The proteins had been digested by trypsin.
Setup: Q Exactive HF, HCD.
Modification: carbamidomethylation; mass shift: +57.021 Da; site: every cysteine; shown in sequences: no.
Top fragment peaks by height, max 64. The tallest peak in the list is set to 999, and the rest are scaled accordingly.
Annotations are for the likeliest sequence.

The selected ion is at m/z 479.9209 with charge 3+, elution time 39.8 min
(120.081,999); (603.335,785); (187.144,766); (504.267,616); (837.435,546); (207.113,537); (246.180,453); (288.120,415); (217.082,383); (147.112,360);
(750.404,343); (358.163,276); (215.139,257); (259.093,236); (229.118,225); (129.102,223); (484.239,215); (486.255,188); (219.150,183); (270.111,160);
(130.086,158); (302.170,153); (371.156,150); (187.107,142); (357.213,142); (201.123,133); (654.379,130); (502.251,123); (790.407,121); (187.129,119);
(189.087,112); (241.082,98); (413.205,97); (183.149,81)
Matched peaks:
120.081  immonium F
129.102  y1-H2O+
130.086  y1-NH3+
147.112  y1+
187.107  VS internal
187.144  a2+
189.087  SE-CO internal
201.123  LS internal
215.139  b2+
217.082  SE internal
229.118  VE internal
241.082  EE-H2O internal
246.180  y2+
259.093  EE internal
270.111  SEA-H2O internal
288.120  SEA internal
302.170  b3+
357.213  y3-H2O+
358.163  VEE internal
413.205  b4-H2O+
484.239  b5-H2O+
486.255  y4-H2O+
502.251  b5+
504.267  y4+
603.335  y5+
750.404  y6+
837.435  y7+
Peptide call: TLSEAVSFVEEVK, very strong
Modifications: none | Molecular formula: C64H104N14O23 | Calculated mass: 1436.7399 Da | Error: +0.7 ppm | Share of listed intensity explained: 87% | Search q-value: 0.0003 | Observed mass: 1436.741 Da